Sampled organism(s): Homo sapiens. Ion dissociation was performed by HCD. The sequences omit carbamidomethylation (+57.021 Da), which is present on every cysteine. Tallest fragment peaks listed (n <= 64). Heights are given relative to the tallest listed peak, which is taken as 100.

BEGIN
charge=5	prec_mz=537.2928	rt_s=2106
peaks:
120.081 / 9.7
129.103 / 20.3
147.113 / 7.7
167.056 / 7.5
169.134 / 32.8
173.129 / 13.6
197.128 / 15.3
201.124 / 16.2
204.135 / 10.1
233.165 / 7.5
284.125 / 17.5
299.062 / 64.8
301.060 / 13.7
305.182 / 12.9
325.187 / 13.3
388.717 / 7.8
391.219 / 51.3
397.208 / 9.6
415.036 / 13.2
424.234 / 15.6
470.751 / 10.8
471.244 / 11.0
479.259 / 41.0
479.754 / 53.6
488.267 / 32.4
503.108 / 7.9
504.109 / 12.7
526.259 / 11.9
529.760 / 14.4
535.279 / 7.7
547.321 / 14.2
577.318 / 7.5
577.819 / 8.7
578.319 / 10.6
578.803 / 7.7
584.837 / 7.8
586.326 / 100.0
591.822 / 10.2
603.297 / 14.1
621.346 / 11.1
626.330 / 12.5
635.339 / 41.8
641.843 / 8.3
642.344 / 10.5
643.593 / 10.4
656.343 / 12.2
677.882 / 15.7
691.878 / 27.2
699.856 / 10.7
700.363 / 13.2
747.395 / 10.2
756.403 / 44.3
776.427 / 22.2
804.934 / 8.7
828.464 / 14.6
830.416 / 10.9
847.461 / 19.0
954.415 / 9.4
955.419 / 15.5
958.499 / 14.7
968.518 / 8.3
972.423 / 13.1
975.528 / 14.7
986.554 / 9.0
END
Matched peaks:
129.103: y_1-H2O+
147.113: y_1+
169.134: int. PV-CO
173.129: a_2+
197.128: int. PV
201.124: b_2+
204.135: y_2+
284.125: int. PGE
305.182: y_3+
325.187: int. PVQ
388.717: y_7++
391.219: y_11+++
397.208: int. LPGE
424.234: y_8++
479.259: y_9-H2O++
479.754: y_9-NH3++
488.267: y_9++
547.321: y_5+
577.318: y_11-H2O++
577.819: y_11-NH3++
578.319: y_11-NH3++ 13C
586.326: y_11++
626.330: b_12-H2O++
635.339: b_12++
641.843: y_12-H2O++
642.344: y_12-H2O++ 13C
691.878: b_13++
747.395: b_14-H2O++
756.403: b_14++
776.427: y_7+
804.934: b_15++
847.461: y_8+
958.499: y_9-NH3+
975.528: y_9+
986.554: b_9+
Proposed peptide: LSTGEKEKLPGELEPVQATQNKTGK 99%
Mods: none; Chemical formula: C115H196N32O41; Theoretical neutral mass: 2681.4236 Da; Share of listed intensity explained: 67%; Source protein: Eukaryotic translation initiation factor 3 subunit G (EIF3G, O75821); Measured neutral mass: 2681.428 Da; Residues the ladder does not order: L1-S2, T3-L9, P10-E12, T19-Q20, N21-K22